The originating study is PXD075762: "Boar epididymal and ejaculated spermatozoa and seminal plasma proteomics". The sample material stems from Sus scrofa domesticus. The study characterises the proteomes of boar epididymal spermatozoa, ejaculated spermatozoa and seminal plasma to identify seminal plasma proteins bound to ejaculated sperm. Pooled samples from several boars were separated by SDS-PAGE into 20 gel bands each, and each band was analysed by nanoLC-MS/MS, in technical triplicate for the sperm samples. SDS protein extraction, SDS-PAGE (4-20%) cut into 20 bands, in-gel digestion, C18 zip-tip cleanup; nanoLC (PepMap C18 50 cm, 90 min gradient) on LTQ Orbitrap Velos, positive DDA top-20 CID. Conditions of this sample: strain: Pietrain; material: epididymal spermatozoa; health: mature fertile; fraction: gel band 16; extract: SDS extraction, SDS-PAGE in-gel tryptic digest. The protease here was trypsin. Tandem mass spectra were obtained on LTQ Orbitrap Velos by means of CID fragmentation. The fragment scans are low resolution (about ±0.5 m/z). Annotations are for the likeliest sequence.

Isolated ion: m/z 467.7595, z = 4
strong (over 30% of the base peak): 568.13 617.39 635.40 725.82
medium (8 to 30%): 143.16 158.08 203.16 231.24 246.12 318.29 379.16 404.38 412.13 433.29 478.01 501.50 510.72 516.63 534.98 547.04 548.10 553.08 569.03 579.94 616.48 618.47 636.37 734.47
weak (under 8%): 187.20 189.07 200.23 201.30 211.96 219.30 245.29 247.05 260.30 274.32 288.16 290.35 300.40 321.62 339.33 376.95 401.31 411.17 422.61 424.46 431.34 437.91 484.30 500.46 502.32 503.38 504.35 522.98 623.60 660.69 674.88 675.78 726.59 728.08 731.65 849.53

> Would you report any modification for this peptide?
Negative.

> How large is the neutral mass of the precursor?
The m/z less the proton mass (1.00728), all multiplied by 4, is 1867.009 Da.

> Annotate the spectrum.
568.13 (y10²⁺), 635.40 (b6), 725.82 (y13²⁺), 617.39 (y11²⁺), 547.04 (y15³⁺), 510.72 (y9²⁺), 231.24 (b2), 636.37 (b6+i), 203.16 (a2), 412.13 (y11³⁺), 579.94 (y16³⁺), 379.16 (y10³⁺), 501.50 (y9-H2O²⁺), 404.38 (y7²⁺), 318.29 (b6²⁺), 734.47 (b7), 674.88 (y12²⁺), 849.53 (b8)

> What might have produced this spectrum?
MVTSTDVDIVFSKVKAK
P(correct): 99%
Runners-up: none found

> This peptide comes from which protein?
Tubulin polymerization promoting protein family member 2 (TPPP2, A0A8D0QLY7), residues 44 to 60.

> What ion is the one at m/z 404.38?
The annotation at m/z 404.38 is y7²⁺, which stands for the last 7 residues (FSKVKAK), charge 2+.